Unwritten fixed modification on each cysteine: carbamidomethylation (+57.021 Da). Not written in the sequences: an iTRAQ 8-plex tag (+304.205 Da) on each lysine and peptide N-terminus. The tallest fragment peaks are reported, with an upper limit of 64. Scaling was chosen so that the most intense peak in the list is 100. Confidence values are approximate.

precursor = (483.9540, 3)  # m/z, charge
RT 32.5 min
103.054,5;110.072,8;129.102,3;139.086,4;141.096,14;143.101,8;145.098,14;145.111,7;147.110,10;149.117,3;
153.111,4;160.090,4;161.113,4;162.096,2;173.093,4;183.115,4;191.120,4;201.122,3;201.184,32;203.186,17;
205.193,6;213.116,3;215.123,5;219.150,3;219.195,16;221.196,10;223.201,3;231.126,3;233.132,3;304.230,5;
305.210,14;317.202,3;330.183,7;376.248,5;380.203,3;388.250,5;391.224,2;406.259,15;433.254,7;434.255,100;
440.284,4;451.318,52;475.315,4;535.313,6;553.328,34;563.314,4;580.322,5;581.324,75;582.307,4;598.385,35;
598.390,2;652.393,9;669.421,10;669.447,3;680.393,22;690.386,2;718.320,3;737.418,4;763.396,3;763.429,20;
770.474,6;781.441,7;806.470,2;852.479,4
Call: EFVTAFK
Estimated confidence: very strong, 99%
Close rivals: none
Modifications: only the fixed ones | Calculated monoisotopic mass: 1448.8489 Da | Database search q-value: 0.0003 | Protein: Protein disulfide-isomerase A4 (Pdia4, P08003) | Taxon: Mus musculus | Precursor neutral mass: 1448.840 Da
Peak annotations: {"internal-TA-CO": 145.098, "internal-TA": 173.093, "internal-VT-H2O": 183.115, "internal-VT": 201.122, "tag ion": 305.210, "a1": 406.259, "b1": 434.255, "y1": 451.318, "a2": 553.328, "b2-H2O": 563.314, "b2": 581.324, "y2": 598.385, "a3": 652.393, "y3": 669.421, "b3": 680.393, "b4-H2O": 763.429, "y4": 770.474, "b4": 781.441, "b5": 852.479}

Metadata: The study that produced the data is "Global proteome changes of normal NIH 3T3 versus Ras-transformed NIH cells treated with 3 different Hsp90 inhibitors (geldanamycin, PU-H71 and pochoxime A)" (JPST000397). Sample from Mus musculus. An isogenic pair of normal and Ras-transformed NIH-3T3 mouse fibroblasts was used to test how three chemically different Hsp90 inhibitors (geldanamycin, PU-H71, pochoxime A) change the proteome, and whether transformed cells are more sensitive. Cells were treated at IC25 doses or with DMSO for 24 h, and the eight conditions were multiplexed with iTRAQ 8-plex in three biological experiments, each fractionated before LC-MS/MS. Conditions of this sample: material: cultured fibroblast cells; time: 24 h treatment; medium: DMEM with 10% fetal bovine serum; mixed in run: normal NIH-3T3 and Ras-transformed NIH-3T3 cells treated with vehicle (DMSO), geldanamycin, PU-H71 or pochoxime A. The proteins had been digested by trypsin. Instrument of acquisition: TripleTOF 5600.